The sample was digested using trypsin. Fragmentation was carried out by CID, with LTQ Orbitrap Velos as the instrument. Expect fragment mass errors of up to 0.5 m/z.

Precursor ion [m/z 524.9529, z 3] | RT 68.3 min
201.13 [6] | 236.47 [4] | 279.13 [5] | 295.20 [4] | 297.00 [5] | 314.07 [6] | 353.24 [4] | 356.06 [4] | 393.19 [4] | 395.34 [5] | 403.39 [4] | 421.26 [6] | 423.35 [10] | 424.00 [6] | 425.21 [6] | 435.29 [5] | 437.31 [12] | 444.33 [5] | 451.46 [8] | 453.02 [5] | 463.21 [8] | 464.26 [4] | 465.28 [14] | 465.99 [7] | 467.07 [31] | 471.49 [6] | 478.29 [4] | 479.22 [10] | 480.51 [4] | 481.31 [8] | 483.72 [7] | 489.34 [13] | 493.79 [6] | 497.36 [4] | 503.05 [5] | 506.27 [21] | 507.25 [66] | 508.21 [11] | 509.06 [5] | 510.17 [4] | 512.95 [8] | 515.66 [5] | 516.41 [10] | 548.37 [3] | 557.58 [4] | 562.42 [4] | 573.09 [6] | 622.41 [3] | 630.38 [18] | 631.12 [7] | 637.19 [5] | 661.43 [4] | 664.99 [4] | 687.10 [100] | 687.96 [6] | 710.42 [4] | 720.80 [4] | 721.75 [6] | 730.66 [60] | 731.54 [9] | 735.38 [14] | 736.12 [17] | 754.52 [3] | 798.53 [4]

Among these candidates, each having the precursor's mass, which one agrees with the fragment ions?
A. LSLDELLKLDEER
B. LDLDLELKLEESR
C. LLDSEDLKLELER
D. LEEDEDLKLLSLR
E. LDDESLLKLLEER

The peptide is LSLDELLKLDEER (A). For the b and y ions, the match counts are 12 for A, 2 for B, 3 for C, 3 for D and 2 for E.

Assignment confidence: almost certain, 99%
Fragment ions: [(687.10, "y11^2"), (730.66, "y12^2"), (630.38, "y10^2"), (201.13, "b2"), (314.07, "b3"), (661.43, "y5"), (548.37, "y4")]